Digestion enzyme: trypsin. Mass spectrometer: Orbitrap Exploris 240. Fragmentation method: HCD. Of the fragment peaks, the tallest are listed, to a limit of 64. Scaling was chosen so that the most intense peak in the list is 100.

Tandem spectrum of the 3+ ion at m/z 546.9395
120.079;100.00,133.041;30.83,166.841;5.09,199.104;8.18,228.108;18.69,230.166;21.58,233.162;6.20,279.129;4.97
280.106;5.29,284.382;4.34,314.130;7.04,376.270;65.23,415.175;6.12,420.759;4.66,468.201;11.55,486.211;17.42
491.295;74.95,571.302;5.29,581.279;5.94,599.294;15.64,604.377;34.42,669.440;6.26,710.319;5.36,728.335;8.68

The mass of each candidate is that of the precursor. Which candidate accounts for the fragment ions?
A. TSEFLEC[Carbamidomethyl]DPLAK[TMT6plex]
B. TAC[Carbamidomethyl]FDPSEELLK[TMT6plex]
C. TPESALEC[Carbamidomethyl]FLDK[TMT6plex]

Pick C, TPESALEC[Carbamidomethyl]FLDK[TMT6plex]. The b and y ion matches total 1 for A, 1 for B and 8 for C.

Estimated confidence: very high
Labelled peaks: imm(F) = 120.079, imm(C(cam)) = 133.041, b2 = 199.104, cleaved tag = 230.166, int(PES) = 314.130, y1 = 376.270, b4 = 415.175, b5-H2O = 468.201, b5 = 486.211, y2 = 491.295, a6 = 571.302, b6-H2O = 581.279, b6 = 599.294, y3 = 604.377, b7-H2O = 710.319, b7 = 728.335